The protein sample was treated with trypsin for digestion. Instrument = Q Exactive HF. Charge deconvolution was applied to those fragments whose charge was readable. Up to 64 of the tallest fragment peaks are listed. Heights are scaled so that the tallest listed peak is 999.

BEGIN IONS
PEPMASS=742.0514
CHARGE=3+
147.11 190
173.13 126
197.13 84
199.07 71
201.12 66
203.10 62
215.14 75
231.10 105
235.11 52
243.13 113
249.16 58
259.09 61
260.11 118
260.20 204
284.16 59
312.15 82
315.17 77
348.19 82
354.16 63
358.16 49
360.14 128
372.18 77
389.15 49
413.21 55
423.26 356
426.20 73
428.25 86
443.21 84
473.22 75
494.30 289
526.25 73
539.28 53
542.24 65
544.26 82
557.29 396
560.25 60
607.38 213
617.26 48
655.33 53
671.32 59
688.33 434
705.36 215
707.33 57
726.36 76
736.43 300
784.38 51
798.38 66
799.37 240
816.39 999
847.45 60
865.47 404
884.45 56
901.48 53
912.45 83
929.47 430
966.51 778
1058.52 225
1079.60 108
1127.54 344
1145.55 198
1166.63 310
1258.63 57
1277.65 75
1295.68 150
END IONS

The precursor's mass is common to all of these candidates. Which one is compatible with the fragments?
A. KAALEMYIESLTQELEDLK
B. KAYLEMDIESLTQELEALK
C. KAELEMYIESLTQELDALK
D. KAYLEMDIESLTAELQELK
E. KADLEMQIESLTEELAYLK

E. Looking at matched b and y ions, we get 2 for A, 3 for B, 2 for C, 3 for D and 20 for E.

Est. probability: 0.99
Assigned peaks: y(1) (147.11); int(SL-CO) (173.13); int(LT-H2O) (197.13); int(SL) (201.12); int(TE-CO) (203.10); int(LT) (215.14); int(TE) (231.10); int(AY) (235.11); int(LE) (243.13); int(EE) (259.09); int(MQ) (260.11); y(2) (260.20); b(3) (315.17); int(LAY) (348.19); int(EEL-H2O) (354.16); int(DLE) (358.16); int(TEE) (360.14); int(EEL) (372.18); int(EMQ) (389.15); y(3) (423.26); b(4) (428.25); int(EELA) (443.21); int(LTEE) (473.22); y(4) (494.30); b(5)-H2O (539.28); b(5) (557.29); y(5) (607.38); b(6) (688.33); y(6) (736.43); b(7)-H2O (798.38); b(7)-NH3 (799.37); b(7) (816.39); y(7)-H2O (847.45); y(7) (865.47); a(8) (901.48); b(8)-NH3 (912.45); b(8) (929.47); y(8) (966.51); b(9) (1058.52); y(9) (1079.60); b(10)-H2O (1127.54); b(10) (1145.55); y(10) (1166.63); b(11) (1258.63); y(11)-H2O (1277.65); y(11) (1295.68)